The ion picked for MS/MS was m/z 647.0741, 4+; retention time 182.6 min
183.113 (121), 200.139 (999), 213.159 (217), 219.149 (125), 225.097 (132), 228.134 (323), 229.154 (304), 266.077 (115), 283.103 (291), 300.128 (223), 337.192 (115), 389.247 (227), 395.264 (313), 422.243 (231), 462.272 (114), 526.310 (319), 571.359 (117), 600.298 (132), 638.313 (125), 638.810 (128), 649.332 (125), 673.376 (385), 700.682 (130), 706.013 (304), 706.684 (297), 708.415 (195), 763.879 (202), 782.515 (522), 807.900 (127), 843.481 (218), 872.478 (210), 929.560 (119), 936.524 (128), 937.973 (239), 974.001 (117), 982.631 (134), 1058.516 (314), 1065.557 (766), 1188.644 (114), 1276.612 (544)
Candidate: NGQGLGNAFLSHISAC[Carbamidomethyl]DGIFHLTR
How sure: 0.90
Not ruled out: none
Mods: carbamidomethylation on C16
Formula: C112H173N35O34S
Matched intensity: 39%
Source protein: Obg-like ATPase 1 (OLA1, Q9NTK5)
Location: 102-125
Precursor neutral mass: 2584.267 Da
Explained peaks: [(1276.612, "y11+"), (673.376, "y5+"), (228.134, "int GLG"), (526.310, "y4+"), (1058.516, "y19++"), (706.013, "y19+++"), (283.103, "b3-NH3+"), (422.243, "y7++"), (389.247, "y3+"), (300.128, "b3+"), (843.481, "y7+"), (763.879, "y13++"), (638.810, "y11++"), (337.192, "y5++")]

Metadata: Sample: Homo sapiens. Sample conditions: strain: LoVo. Spectra were acquired by HCD fragmentation.